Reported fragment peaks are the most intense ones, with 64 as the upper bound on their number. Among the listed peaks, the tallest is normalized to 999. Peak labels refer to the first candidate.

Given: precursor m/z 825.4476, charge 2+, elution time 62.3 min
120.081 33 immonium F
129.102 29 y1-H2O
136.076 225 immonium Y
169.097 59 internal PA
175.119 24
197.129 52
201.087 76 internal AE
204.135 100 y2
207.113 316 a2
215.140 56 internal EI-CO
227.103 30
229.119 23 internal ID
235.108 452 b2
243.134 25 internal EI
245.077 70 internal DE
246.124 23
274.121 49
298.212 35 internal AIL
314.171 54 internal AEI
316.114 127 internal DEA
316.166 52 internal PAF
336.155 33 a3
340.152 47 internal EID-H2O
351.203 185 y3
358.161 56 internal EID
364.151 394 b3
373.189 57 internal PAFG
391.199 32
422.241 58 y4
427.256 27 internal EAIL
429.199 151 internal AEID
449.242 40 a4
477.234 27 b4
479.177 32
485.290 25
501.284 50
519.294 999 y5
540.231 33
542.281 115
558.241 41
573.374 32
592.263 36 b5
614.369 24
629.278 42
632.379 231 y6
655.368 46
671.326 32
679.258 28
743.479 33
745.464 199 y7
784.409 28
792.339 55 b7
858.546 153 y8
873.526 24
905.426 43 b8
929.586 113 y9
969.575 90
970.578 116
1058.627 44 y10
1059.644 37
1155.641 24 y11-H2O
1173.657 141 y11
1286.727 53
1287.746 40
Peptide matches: {"YAEIDEAILLPAFGK": "90%"}
Mods: none; Formula: C78H120N16O23; Bond coverage: 12 of 14; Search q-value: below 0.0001; From protein: Levodione reductase (FUG_LOCUS331711, A0A2H3HNZ4); Location: 249-263; Protein's organism: Gibberella zeae; Observed mass: 1648.881 Da; Residues the ladder does not order: Y1-A2, G14-K15

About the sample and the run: Sample from Fusarium graminearum. The sample: extract: stress granule-enriched fraction. Proteolysis: trypsin. Data acquired on Q Exactive.